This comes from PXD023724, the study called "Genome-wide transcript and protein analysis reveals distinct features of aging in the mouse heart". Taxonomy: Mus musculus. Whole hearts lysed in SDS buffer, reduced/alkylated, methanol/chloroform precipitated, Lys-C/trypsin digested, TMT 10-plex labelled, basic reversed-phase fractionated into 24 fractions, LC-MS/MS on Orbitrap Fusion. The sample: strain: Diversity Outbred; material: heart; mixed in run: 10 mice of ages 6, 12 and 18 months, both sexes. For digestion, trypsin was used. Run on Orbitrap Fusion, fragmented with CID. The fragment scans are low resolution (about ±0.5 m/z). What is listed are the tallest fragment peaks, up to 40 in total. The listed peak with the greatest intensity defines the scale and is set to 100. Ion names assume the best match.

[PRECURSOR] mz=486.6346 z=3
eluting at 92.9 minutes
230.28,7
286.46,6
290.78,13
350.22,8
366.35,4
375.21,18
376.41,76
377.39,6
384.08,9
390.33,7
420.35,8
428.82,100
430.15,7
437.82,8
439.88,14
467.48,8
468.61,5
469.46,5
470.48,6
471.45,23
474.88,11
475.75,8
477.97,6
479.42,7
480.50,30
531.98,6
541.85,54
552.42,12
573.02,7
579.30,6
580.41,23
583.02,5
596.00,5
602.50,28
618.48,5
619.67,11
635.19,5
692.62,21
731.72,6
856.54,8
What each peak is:
376.41 → y1
602.50 → y3
731.72 → y4
366.35 → y4++
439.88 → y5++
580.41 → b3
290.78 → b3++
856.54 → b5
428.82 → b5++
541.85 → b7++
471.45 → y2-H2O
552.42 → a3
377.39 → y1 iso1
Best candidate: [TMT6plex]-HNVFEILK[TMT6plex]
Estimated confidence: 98%
PTMs: a TMT 6/10/11-plex tag on the N-terminus and a TMT 6/10/11-plex tag on K8 | Calculated mass: 1456.8808 Da | Intensity explained: 61% | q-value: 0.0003 | Protein: Protein mono-ADP-ribosyltransferase PARP9 (Parp9, Q8CAS9) | Protein positions: 69-76 | Observed mass: 1456.882 Da